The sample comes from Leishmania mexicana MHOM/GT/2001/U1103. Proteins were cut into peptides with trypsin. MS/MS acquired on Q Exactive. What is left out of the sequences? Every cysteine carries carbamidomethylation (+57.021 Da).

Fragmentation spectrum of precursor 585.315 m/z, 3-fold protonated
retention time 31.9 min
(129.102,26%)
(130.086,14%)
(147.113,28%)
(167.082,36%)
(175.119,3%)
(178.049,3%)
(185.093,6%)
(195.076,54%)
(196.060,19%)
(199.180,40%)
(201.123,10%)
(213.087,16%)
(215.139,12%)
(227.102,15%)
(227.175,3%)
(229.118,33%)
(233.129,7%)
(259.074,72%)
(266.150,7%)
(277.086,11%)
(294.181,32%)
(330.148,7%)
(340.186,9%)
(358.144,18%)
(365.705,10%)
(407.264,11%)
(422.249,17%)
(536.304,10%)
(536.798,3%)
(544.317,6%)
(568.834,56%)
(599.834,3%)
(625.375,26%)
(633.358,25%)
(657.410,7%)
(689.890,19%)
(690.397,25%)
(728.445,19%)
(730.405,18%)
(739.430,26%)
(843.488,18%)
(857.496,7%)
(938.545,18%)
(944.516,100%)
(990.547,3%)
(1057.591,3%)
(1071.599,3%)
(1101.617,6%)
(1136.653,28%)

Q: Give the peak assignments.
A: 259.07 b2-H2O, 568.83 y9++, 294.18 y2, 1136.65 y9, 147.11 y1, 625.38 y10++, 739.43 y12++, 129.10 y1-H2O, 633.36 y5, 690.40 y11++ 13C, 689.89 y11++, 358.14 b3-H2O, 213.09 b2-CH4SO, 130.09 y1-NH3, 407.26 y3, 277.09 b2, 536.30 y4, 340.19 internal-ELP

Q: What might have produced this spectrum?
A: EM[+15.9949]VELPIRHPELFK [99%]